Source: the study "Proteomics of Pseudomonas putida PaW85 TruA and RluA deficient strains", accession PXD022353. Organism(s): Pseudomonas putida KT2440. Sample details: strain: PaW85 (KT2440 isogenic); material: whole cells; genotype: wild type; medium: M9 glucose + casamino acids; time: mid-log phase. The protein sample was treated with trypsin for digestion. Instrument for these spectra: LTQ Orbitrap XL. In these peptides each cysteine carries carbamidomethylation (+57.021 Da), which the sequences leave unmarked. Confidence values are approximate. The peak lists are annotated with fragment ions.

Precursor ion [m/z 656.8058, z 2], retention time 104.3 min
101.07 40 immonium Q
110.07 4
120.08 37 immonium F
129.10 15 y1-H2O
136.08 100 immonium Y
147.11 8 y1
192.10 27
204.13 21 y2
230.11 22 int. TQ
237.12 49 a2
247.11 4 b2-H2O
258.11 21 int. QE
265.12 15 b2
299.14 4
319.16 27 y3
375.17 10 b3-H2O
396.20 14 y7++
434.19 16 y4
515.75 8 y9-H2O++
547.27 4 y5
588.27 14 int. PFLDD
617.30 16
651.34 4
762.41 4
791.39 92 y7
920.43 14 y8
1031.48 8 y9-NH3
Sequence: YTQEPFLDDGK
Posterior probability: 0.99
Chemical formula: C59H85N13O21
Theoretical neutral mass: 1311.5983 Da
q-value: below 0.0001
Residues the ladder does not order: Y1-T2, P5-F6